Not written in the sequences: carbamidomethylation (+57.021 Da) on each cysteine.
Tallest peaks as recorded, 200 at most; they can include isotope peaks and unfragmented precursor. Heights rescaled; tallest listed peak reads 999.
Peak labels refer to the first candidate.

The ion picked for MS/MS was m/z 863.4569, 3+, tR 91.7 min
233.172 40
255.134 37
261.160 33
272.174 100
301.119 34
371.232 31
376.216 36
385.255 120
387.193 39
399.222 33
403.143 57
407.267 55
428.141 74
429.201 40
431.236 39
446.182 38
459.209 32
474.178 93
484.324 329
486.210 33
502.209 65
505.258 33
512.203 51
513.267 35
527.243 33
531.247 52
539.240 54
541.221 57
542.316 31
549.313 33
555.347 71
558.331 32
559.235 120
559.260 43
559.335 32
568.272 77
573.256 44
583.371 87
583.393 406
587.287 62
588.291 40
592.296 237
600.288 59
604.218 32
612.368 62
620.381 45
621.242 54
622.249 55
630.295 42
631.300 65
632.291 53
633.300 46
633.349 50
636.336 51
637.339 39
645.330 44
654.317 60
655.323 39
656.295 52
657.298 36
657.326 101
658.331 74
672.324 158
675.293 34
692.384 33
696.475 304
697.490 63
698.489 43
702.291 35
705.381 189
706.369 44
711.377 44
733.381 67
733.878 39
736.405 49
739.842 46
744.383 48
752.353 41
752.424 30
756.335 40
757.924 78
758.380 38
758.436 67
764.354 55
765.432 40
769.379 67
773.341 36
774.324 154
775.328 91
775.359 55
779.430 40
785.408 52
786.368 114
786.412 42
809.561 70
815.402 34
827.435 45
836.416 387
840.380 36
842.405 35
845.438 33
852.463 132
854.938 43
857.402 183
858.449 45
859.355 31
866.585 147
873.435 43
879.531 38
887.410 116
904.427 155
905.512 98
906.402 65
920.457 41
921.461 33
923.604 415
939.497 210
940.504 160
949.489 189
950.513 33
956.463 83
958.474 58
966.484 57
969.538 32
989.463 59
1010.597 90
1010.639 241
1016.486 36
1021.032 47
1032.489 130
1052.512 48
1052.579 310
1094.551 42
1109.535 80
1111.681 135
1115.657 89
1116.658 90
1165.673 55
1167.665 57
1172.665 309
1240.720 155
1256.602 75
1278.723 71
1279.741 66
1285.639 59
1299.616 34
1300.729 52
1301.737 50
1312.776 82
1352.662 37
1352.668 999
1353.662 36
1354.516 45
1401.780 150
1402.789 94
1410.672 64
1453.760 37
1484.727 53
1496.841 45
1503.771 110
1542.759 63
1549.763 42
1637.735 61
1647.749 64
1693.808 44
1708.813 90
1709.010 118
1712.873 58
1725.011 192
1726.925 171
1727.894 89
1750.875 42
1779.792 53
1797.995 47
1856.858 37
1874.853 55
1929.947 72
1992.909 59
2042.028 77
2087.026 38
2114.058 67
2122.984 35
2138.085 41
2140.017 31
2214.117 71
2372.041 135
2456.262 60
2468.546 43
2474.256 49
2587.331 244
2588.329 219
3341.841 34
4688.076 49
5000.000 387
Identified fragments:
y2: 272.174
y3: 385.255
b4: 403.143
a5: 446.182
b5: 474.178
y4: 484.324
y5: 583.393
b6-NH3: 604.218
b6: 621.242
y6: 696.475
b8-H2O: 773.341
b8-NH3: 774.324
b8-NH3 M+1: 775.328
y7: 809.561
y8: 866.585
b9-NH3: 887.410
b9: 904.427
y9: 923.604
y10: 1010.639
b10: 1032.489
y11: 1111.681
y12: 1240.720
b17-H2O: 1647.749
b19: 1779.792
y18: 1797.995
b20-H2O: 1874.853
b22-H2O: 2087.026
Ranking:
* ACGNAFGLLQGTSAETSGGLLVVLPR: 99%
Modifications: only the fixed ones
Molecular formula: C112H186N32O36S
Monoisotopic mass: 2587.3428 Da
Intensity explained: 22%
Order taken from the database: A1-N4, G7-L8, G11-A14, P25-R26
Likely also present: ENSDLLLSTMNVFIK, 2+, precursor 862.45. Ions: y3 407.267, b5 559.235, y5 620.381, b6 672.324, b7 785.408, y7 852.463, y8 939.497, y9 1052.579

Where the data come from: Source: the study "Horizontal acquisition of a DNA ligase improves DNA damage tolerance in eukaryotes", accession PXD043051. The sample originates from Adineta vaga. Recorded for this sample: material: whole animal soluble protein extract. Enzyme: trypsin. The spectra were recorded on timsTOF Pro.